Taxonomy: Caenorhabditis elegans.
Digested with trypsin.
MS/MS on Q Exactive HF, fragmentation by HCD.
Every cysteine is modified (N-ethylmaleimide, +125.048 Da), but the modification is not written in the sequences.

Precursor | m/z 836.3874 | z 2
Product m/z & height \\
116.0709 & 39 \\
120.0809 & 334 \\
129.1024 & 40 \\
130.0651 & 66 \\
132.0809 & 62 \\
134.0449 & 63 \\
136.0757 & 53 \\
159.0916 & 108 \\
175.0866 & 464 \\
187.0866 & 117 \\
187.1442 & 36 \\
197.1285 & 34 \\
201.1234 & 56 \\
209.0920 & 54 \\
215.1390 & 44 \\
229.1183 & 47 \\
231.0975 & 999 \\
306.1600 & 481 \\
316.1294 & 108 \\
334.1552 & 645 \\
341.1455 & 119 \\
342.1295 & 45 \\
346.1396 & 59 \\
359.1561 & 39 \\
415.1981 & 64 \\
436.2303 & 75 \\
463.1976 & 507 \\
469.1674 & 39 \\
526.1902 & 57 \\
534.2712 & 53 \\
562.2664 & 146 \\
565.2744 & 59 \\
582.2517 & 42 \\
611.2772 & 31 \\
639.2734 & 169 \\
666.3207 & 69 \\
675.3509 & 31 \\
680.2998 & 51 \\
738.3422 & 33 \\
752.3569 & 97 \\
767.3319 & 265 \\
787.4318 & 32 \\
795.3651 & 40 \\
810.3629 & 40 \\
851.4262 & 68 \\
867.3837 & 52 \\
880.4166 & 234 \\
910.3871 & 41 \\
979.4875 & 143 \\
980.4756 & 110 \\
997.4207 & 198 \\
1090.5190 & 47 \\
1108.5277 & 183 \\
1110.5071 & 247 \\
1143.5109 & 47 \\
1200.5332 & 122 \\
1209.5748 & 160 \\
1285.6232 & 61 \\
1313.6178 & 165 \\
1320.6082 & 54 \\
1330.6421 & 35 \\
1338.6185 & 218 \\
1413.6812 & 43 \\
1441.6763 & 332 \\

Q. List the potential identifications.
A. FWEVISDEHGIQPD
Assignment confidence: confident, 99%
Close rivals: none

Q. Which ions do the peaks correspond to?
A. 231.10 (y2); 334.16 (b2); 463.20 (b3); 306.16 (a2); 120.08 (immonium F); 1441.68 (b12); 1110.51 (y10); 1338.62 (y12); 997.42 (y9); 1313.62 (b11); 1209.57 (y11); 562.27 (b4); 1200.53 (b10); 341.15 (y3-H2O); 316.13 (int WE); 159.09 (immonium W); 436.23 (int HGIQ); 666.32 (y6); 415.20 (int WEV); 134.04 (y1); 1285.62 (a11); 201.12 (int IS); 1320.61 (y12-H2O); 534.27 (a4); 229.12 (int EV); 1143.51 (b9); 342.13 (y3-NH3); 1413.68 (a12); 910.39 (y8); 795.37 (y7); 469.17 (int SDEH); 359.16 (y3); 675.35 (b5)

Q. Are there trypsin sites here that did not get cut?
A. None were missed.